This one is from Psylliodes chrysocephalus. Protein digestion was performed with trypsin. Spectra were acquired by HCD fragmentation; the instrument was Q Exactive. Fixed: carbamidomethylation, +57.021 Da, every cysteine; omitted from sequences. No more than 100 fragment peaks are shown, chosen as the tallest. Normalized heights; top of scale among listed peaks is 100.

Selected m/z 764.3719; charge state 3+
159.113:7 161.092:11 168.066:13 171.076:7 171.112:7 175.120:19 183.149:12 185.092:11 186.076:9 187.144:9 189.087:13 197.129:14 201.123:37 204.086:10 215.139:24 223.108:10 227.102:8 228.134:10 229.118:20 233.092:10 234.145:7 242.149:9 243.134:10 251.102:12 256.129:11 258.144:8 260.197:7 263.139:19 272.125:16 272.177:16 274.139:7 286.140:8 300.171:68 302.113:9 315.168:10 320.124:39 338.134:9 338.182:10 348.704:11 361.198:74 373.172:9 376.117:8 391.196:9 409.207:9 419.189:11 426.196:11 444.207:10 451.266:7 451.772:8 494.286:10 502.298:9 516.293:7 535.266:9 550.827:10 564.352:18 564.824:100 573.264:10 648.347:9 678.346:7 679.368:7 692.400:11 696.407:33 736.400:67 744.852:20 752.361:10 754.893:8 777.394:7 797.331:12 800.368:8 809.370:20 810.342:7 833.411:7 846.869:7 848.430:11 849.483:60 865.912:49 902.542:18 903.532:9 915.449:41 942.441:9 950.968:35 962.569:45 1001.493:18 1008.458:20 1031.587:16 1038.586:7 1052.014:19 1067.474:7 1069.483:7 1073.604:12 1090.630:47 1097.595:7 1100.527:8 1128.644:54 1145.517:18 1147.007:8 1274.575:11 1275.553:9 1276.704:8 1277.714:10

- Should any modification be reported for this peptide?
  No, none to report.

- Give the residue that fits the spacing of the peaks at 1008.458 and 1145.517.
  A difference of 137.059 is observed; it matches histidine (H), residue mass 137.059.

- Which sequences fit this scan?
  1. STTTAVIETLEHCAELMTQR	high

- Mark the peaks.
  a2 = 161.092; b2-H2O = 171.076; y1 = 175.120; b2 = 189.087; internal TTA-H2O = 256.129; b3-H2O = 272.125; internal TTA = 274.139; b4-H2O = 373.172; b5-H2O = 444.207; y4 = 535.266; y9 2+ = 573.264; y5 = 648.347; y12 2+ = 744.852; y6 = 777.394; y13-H2O 2+ = 800.368; y13 2+ = 809.370; y7 = 848.430; y14 2+ = 865.912; y15 2+ = 915.449; y16 2+ = 950.968; y17 2+ = 1001.493; y8 = 1008.458; y18 2+ = 1052.014; y9 = 1145.517; y10 = 1274.575